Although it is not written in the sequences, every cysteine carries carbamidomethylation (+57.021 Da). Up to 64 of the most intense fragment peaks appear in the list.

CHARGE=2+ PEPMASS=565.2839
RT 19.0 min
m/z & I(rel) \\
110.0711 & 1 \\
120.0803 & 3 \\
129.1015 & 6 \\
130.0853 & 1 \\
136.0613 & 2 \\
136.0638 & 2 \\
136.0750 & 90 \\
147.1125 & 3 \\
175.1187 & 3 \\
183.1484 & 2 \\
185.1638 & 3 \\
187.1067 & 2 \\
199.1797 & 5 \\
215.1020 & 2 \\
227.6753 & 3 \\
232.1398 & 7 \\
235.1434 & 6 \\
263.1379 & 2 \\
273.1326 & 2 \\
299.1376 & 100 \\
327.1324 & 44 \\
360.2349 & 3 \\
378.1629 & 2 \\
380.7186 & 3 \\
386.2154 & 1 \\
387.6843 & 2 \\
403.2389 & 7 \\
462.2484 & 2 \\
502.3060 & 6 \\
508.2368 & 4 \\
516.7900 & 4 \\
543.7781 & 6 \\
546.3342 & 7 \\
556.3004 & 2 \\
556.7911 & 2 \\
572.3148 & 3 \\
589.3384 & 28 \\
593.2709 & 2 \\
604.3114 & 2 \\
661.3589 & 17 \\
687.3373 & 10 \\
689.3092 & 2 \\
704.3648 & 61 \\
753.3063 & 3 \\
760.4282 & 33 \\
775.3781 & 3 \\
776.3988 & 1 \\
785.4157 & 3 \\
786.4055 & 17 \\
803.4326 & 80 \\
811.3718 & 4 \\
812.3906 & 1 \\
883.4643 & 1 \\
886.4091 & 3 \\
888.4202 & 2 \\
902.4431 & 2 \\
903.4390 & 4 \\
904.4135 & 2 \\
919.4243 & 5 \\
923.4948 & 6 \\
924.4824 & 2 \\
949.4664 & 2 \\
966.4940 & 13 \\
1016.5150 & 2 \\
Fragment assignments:
- a2, 299.1376
- immonium Y, 136.0750
- y7, 803.4326
- y6, 704.3648
- b2, 327.1324
- y5, 589.3384
- y7-NH3, 786.4055
- y8, 966.4940
- y6-NH3, 687.3373
- y3, 403.2389
- y2, 232.1398
- y4, 502.3060
- YV-CO internal, 235.1434
- y1, 175.1187
- y5-NH3, 572.3148
- y7-H2O, 785.4157
- y8-NH3, 949.4664
- VD internal, 215.1020
- YV internal, 263.1379
- YVD internal, 378.1629
- SV internal, 187.1067
- y3-NH3, 386.2154
Peptide candidates:
1. YYVDSVK[+43.0058]GR: 90%
Modified residues: carbamylation on K7
Molecular formula: C50H76N14O16
Mass error: -2.8 ppm
Share of listed intensity explained: 75%
Backbone bonds with an ion: 8 of 8
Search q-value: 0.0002
Protein match: Immunoglobulin heavy variable 3-7 (IGHV3-7, P01780)
Residues: 78-86
Stretches of unproven order: none

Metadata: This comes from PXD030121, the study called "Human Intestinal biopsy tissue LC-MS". Sample origin: Homo sapiens. Proteins were cut into peptides with trypsin. Instrument: Orbitrap Exploris 480, HCD.